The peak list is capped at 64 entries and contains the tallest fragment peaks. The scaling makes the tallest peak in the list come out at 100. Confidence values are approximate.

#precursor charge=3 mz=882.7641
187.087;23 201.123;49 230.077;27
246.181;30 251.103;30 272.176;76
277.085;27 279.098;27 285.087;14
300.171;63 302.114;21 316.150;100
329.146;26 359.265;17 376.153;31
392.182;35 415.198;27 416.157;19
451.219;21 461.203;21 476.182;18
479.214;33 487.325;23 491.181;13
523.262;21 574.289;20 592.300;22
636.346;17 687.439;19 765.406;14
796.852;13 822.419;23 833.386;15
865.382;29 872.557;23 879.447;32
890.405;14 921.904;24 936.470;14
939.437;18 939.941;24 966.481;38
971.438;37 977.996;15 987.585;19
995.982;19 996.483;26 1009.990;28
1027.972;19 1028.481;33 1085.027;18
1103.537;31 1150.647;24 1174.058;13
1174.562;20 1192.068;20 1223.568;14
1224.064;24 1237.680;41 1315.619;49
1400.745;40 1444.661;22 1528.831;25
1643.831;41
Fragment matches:
y(2) 246.18
y(3) 359.27
y(4) 487.33
y(6) 687.44
y(7) 872.56
y(8) 987.59
y(9) 1150.65
y(10) 1237.68
y(11) 1400.75
y(14) 1643.83
y(14)^2 822.42
y(16)^2 936.47
y(17)^2 1009.99
y(20)^2 1174.06
b(2) 300.17
b(3) 415.20
y(17)-64^2 978.00
a(2) 272.18
int. DNV 329.15
int. VM[+15.9949]E 376.15
int. WDN 416.16
int. DNVM[+15.9949] 476.18
int. M[+15.9949]EVD 491.18
y(20)^2 isotope 1174.56
Best hit: IWDNVM[+15.9949]EVDGAYSYDK[+57.0215]TVQIVK [fairly confident, 90%]
Modified residues: oxidation on M6 and carbamidomethylation on K16
Molecular formula: C118H180N28O39S
Calculated mass: 2645.2683 Da
Mass error: +0.8 ppm
Intensity explained: 38%
Protein match: Extracellular solute-binding protein family 1 (Cthe_1020, A3DE73)
Organism: Acetivibrio thermocellus
Precursor neutral mass: 2645.270 Da
Residues the ladder does not order: I1-W2, N4-V5, E7-V8, D9-A11, T17-V18, V21-K22

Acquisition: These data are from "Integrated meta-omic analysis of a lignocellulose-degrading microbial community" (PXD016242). The sample: organism: SEM1b microbial consortium (Ruminiclostridium thermocellum, Coprothermobacter proteolyticus, Methanothermobacter thermautotrophicus and others); material: cells from culture; medium: spruce cellulose medium; time: 38 h. Proteins were cut into peptides with trypsin. Instrument: Q Exactive (fragmentation by HCD).